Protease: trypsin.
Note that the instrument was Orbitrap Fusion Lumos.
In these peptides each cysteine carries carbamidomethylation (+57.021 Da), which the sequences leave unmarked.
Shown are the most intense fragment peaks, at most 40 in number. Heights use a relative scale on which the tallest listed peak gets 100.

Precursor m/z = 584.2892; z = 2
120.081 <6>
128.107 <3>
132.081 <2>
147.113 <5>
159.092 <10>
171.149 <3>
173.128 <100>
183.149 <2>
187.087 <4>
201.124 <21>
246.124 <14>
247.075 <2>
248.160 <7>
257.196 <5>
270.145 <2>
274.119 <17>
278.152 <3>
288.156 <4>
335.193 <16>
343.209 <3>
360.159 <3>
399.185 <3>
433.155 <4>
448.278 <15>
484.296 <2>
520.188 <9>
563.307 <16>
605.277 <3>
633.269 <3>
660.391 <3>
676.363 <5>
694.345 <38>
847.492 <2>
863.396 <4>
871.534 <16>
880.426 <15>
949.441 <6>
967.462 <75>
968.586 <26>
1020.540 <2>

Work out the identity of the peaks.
{"y1": 147.113, "y2": 248.160, "y3": 335.193, "y4": 448.278, "y5": 563.307, "y6": 694.345, "y7": 880.426, "y8": 967.462, "b2": 201.124, "b3": 288.156, "b5": 605.277, "y7-NH3": 863.396, "y8-H2O": 949.441, "b3-H2O": 270.145, "a2": 173.128, "internal SW-CO": 246.124, "internal MD": 247.075, "internal SW": 274.119, "internal MDL": 360.159, "internal WMD": 433.155, "internal SWMD": 520.188, "imm(W)": 159.092}

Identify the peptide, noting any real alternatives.
SISWMDLSTK
Certainty: very strong
Alternatives: none

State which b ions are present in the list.
b2, b3 and b5.

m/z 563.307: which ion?
m/z 563.307: y5, the last 5 residues (DLSTK), charge 1+.

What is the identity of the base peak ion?
The peak at m/z 173.128 belongs to a2, i.e. the first 2 residues (SI), charge 1+, minus CO.